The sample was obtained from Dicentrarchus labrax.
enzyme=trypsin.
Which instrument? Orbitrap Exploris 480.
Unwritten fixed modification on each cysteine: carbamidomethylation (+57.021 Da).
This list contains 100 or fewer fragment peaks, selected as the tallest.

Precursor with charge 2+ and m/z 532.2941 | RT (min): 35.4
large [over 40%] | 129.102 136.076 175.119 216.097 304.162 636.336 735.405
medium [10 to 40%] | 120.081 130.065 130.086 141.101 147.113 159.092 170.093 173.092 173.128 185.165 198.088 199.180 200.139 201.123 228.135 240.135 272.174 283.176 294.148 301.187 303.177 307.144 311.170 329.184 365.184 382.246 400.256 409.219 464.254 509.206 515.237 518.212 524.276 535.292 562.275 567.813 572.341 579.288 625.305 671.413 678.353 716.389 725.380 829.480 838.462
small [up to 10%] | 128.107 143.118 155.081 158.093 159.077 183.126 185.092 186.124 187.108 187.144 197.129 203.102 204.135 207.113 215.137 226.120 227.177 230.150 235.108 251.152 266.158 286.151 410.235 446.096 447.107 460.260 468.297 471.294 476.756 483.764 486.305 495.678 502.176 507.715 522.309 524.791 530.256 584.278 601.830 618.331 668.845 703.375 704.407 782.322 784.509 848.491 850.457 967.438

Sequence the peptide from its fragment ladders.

Precursor m/z 532.2941 at 2+ works out to 1062.574 Da neutral mass.

Start at 19.018 (water plus a proton) and follow the y series from the C-terminus:
y1 147.113: +128.095 = K
y2 294.148: +147.035 = M(+15.99)
y3 365.184: +71.036 = A
y4 464.254: +99.070 = V
y5 535.292: +71.038 = A
y6 636.336: +101.044 = T
y7 735.405: +99.069 = V
y8 848.491: +113.086 = L/I
From the last y ion to the whole peptide (MH+): 215.09 = possibly N + T, or Q + S (order not shown)

b series from the N-terminal end, starting value H+ (1.007):
b ion 216.097: +215.090 = possibly N + T, or Q + S (order not shown)
b ion 329.184: +113.087 = L/I

Partial sequence: {215.090}LVTAVAM[+15.9949]K. Read L as L or I.

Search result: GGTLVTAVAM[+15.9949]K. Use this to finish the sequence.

The gap of 215.090 is GGT, calculated 215.091.
Its calculated mass is 1062.574 Da, and the precursor gives 1062.574.

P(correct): 0.99
Assignments: [(129.102, "y1-H2O+"), (130.086, "y1-NH3+"), (147.113, "y1+"), (198.088, "b3-H2O+"), (216.097, "b3+"), (230.150, "y2-CH4SO+"), (294.148, "y2+"), (301.187, "a4+"), (311.170, "b4-H2O+"), (329.184, "b4+"), (365.184, "y3+"), (400.256, "y4-CH4SO+"), (410.235, "b5-H2O+"), (464.254, "y4+"), (471.294, "y5-CH4SO+"), (535.292, "y5+"), (572.341, "y6-CH4SO+"), (618.331, "y6-H2O+"), (636.336, "y6+"), (735.405, "y7+"), (848.491, "y8+")]